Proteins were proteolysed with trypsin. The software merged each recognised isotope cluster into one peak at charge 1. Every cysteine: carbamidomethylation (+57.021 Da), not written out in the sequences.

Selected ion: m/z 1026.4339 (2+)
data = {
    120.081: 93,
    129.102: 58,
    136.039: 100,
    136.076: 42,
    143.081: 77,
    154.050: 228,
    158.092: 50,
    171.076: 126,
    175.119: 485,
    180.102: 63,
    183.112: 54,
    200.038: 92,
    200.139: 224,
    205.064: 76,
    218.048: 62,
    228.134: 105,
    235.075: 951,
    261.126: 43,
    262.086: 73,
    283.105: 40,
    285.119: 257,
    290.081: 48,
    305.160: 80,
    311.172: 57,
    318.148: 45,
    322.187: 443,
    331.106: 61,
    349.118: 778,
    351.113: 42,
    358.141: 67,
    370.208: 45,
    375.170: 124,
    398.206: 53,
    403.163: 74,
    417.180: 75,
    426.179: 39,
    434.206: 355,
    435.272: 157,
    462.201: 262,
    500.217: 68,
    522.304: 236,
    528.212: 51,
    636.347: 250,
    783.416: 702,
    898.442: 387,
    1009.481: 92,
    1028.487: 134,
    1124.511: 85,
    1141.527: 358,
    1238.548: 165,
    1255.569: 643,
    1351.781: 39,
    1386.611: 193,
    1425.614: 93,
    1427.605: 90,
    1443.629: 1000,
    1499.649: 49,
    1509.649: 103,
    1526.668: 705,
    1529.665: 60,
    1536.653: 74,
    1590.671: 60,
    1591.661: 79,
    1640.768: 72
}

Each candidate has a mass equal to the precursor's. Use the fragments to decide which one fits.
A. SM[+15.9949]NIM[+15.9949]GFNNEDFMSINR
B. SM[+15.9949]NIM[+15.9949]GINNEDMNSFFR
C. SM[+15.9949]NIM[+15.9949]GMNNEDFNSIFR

Chosen: C (SM[+15.9949]NIM[+15.9949]GMNNEDFNSIFR).

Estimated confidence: secure
Labelled peaks:
120.081: imm(F)
158.092: y1-17
171.076: b2-64
175.119: y1
200.139: internal NI-28
205.064: internal M[+15.9949]G
228.134: internal NI
235.075: b2
261.126: internal IM[+15.9949]
262.086: internal M[+15.9949]N
285.119: b3-64
305.160: y2-17
318.148: internal IM[+15.9949]G
322.187: y2
331.106: b3-18
349.118: b3
375.170: internal M[+15.9949]NI
398.206: b4-64
434.206: a4
435.272: y3
462.201: b4
522.304: y4
636.347: y5
783.416: y6
898.442: y7
1009.481: y8-18
1124.511: y9-17
1141.527: y9
1238.548: y10-17
1255.569: y10
1386.611: y11
1425.614: y12-18
1443.629: y12
1526.668: y13-64
1590.671: y13
1591.661: y13 iso1